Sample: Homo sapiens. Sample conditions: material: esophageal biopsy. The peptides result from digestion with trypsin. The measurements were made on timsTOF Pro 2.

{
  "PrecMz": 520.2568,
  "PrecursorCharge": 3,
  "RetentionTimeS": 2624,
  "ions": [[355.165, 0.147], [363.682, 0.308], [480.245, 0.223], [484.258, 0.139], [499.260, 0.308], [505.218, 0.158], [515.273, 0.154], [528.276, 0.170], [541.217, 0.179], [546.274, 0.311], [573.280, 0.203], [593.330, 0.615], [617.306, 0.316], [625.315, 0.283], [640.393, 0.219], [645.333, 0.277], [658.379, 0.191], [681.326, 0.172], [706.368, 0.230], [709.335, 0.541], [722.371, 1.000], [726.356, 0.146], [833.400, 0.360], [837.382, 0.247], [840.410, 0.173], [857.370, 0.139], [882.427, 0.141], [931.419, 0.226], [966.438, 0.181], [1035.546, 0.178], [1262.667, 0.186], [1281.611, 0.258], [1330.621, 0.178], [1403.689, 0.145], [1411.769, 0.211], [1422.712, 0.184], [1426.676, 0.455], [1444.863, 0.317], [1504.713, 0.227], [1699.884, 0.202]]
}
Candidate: M[Oxidation]LREYQELM[Oxidation]SVK, 99%
Chemical formula: C66H111N17O22S2 | Calculated monoisotopic mass: 1557.7531 Da | Precursor error: -2.9 ppm | Intensity explained: 43% | Cleavages seen: 6 of 11 | Order taken from the database: L2-E4, M9-K12
Ions assigned: y4 (480.245), y5 (593.330), y6 (722.371), y11^2 (706.368), b4 (546.274), b5 (709.335), b5^2 (355.165), b6 (837.382), b7 (966.438), y7-NH3 (833.400), y10-NH3 (1281.611), b5-CH4SO (645.333)